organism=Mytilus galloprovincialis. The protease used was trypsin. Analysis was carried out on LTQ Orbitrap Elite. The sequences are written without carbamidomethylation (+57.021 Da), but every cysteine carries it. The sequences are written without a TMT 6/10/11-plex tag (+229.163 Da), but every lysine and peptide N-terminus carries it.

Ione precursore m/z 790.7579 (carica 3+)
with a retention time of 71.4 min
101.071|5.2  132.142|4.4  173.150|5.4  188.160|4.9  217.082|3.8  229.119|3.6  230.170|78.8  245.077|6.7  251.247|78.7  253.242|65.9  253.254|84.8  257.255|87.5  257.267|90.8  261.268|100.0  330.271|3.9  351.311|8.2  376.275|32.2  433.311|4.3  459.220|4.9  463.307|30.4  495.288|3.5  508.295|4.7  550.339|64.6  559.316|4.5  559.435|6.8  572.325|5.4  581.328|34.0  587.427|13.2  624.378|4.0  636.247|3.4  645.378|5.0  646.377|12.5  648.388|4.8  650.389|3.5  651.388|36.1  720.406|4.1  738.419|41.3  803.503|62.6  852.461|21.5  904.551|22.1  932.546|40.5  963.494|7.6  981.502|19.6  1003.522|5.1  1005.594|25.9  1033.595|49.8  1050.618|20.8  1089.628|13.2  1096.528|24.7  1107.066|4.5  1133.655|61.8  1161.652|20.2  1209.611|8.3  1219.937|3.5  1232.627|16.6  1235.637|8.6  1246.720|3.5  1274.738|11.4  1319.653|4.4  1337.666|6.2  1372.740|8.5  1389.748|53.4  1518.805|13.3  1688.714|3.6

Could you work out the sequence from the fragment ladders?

With m/z 790.7579 and charge 3+, the precursor has a neutral mass of 2369.252 Da.

y series read C-terminus first; origin at water plus a proton (19.018):
y1 376.275: +357.257 = K(+229.16)
y2 463.307: +87.032 = S
y3 550.339: +87.032 = S
y4 651.388: +101.049 = T
y5 738.419: +87.031 = S
y6 852.461: +114.042 = N
y7 981.502: +129.041 = E
y8 1096.528: +115.026 = D
y9 1209.611: +113.083 = L/I
y10 1337.666: +128.055 = Q
MH+ exceeds the last y ion by 1032.59, corresponding to residues not identified by this step

b ions read from the N-terminal end; the starting point is a proton (1.007):
b1 587.427: +586.420 = K(+229.16) with the terminal +229.16
b3 803.503: +216.076 = a gap that fits D + T, or E + S (order open)
b4 932.546: +129.043 = E
b5 1033.595: +101.049 = T
b6 1161.652: +128.057 = Q
b7 1274.738: +113.086 = L/I
b9 1518.805: +244.067 = a gap that fits D + E (order open)

These steps get as far as K[gap 216.076]ETQLDENSTSSK, leaving the gaps open. Each L may be isoleucine.

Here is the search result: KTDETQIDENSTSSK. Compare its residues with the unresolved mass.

216.076 = TD (calculated 216.075)
Peptide mass: 2369.253 Da (calculated).

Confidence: 99%
Annotated peaks:
  230.170 tag ion
  550.339 y3
  803.503 b3
  1133.655 a6
  1033.595 b5
  738.419 y5
  932.546 b4
  651.388 y4
  581.328 b6++
  376.275 y1
  463.307 y2
  1005.594 a5
  1096.528 y8
  904.551 a4
  852.461 y6
  1161.652 b6
  981.502 y7
  1518.805 b9
  587.427 b1
  1274.738 b7
  1372.740 b8-NH3
  1209.611 y9
  963.494 y7-H2O
  559.435 a1
  245.077 internal-DE
  1337.666 y10
  572.325 b6-H2O++
  101.071 imm. Q
  508.295 b5-H2O++
  1319.653 y10-H2O
  720.406 y5-H2O
  217.082 internal-TD
  229.119 internal-ID